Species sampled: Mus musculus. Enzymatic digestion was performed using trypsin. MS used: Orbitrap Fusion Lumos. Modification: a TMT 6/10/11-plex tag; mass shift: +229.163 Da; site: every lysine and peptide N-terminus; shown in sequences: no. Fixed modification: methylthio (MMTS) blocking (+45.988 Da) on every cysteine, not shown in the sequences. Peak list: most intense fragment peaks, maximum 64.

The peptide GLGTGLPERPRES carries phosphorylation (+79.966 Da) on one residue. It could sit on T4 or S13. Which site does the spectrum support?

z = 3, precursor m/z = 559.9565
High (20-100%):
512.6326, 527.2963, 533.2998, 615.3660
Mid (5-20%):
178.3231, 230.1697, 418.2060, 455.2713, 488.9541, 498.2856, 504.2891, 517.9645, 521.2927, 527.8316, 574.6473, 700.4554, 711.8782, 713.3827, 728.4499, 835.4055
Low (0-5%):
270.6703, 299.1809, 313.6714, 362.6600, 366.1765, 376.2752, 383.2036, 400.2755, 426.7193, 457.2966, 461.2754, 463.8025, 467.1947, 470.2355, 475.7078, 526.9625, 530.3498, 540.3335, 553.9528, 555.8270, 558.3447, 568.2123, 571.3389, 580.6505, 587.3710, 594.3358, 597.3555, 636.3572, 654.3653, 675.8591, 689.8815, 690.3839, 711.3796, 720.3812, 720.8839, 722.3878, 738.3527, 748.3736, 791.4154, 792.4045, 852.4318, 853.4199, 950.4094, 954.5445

The fragment evidence, b(4)+ at 558.3447, b(5)+ at 615.3660 and b(6)+ at 728.4499, agrees with S13 but not with T4. The modified site is S13, giving GLGTGLPERPRES(+79.97).

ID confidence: very strong
Assigned peaks: 527.2963: precursor-H3PO4+++; 615.3660: b(5)+; 728.4499: b(6)+; 700.4554: a(6)+; 230.1697: tag ion; 558.3447: b(4)+; 426.7193: y(7)-H3PO4++; 555.8270: b(9)++; 950.4094: y(7)+; 457.2966: b(3)+; 852.4318: y(7)-H3PO4+; 313.6714: y(5)-H3PO4++; 470.2355: y(4)-H3PO4+; 383.2036: internal PER; 400.2755: b(2)+; 475.7078: y(7)++; 568.2123: y(4)+; 954.5445: b(8)+; 597.3555: b(5)-H2O+; 636.3572: internal PERPR; 467.1947: y(7)-NH3++; 540.3335: b(4)-H2O+; 553.9528: precursor-H2O+++; 362.6600: y(5)++; 587.3710: a(5)+; 530.3498: a(4)+